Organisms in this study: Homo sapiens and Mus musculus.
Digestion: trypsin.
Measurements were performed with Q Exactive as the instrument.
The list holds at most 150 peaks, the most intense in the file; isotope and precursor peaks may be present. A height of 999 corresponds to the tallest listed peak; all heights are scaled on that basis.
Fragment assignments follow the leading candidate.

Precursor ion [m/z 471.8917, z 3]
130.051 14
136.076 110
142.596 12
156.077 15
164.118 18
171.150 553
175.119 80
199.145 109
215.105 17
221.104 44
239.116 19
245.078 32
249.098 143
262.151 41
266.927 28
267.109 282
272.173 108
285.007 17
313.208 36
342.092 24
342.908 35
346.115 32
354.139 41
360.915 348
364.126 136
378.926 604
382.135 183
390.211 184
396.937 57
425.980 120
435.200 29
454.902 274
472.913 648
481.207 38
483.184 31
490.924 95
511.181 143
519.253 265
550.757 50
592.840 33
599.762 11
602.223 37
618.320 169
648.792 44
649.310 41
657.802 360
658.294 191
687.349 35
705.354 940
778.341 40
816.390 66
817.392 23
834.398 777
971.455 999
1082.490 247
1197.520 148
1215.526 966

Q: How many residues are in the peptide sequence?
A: Residue count: 12.

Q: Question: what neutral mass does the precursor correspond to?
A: The m/z less the proton mass (1.00728), all multiplied by 3, is 1412.653 Da.

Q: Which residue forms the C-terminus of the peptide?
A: R, arginine.

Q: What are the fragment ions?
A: 175.119 y1, 262.151 y2, 390.211 y3, 519.253 y4, 618.320 y5, 705.354 y6, 834.398 y7, 971.455 y8, 550.757 y9 2+, 1215.526 y10, 657.802 y11 2+, 199.145 b2, 687.349 y6-H2O, 816.390 y7-H2O, 1082.490 y9-H2O, 1197.520 y10-H2O, 648.792 y11-H2O 2+, 778.341 b7-H2O, 171.150 a2, 215.105 int(VD), 239.116 int(EH-CO), 245.078 int(DE), 249.098 int(EH-H2O), 267.109 int(EH), 354.139 int(HES), 364.126 int(DEH-H2O), 382.135 int(DEH), 481.207 int(VDEH), 483.184 int(EHES), 511.181 int(DEHE), 817.392 y7-H2O isotope

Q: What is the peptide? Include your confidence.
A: VVDEHESVEQSR
Probability: 0.99

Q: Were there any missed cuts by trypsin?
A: No site was missed.

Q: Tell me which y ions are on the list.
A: y1, y2, y3, y4, y5, y6, y7, y8, y9, y10 and y11.

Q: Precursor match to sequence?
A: Using the theoretical m/z of 471.8917, one obtains an error of +0.1 ppm.

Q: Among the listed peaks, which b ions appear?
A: b2.